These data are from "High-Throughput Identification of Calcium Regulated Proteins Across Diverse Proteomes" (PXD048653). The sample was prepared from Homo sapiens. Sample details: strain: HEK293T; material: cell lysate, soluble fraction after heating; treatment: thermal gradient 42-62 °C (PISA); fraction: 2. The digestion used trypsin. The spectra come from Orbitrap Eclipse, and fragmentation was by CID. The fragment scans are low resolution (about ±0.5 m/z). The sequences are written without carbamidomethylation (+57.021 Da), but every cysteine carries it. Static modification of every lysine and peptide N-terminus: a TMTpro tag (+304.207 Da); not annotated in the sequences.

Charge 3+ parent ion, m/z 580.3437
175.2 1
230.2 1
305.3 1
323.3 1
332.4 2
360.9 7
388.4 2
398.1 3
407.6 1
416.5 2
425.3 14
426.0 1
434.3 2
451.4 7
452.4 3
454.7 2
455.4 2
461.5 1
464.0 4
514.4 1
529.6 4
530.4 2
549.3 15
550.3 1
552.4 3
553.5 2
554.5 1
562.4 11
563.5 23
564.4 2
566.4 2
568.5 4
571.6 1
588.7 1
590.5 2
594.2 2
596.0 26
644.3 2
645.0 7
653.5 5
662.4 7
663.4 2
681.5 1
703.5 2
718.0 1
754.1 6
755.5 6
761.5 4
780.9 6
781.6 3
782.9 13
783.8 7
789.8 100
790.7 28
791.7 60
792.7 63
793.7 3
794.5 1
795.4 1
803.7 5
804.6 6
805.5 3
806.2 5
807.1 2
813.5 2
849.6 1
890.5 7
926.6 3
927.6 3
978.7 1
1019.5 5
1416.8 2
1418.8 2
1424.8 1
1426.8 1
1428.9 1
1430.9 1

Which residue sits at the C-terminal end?
R, arginine.

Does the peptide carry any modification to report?
None to report.

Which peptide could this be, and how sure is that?
EDLVEEIKR
Probability: 0.99

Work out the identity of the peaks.
y7²⁺ (596.0), b2 (549.3), y4²⁺ (425.3), b8²⁺ (782.9), y3²⁺ (360.9), b5 (890.5), b3 (662.4), b6 (1019.5), y8²⁺ (653.5), b4 (761.5), y2-NH3 (590.5), b3 isotope (663.4), b2 isotope (550.3), y4 (849.6)

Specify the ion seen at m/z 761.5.
The signal at m/z 761.5 corresponds to b4, namely the first 4 residues (EDLV), charge 1+.

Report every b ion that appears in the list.
b2, b3, b4, b5, b6 and b8.

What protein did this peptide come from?
Histidine--tRNA ligase, cytoplasmic (HARS1, P12081), residues 492 to 500.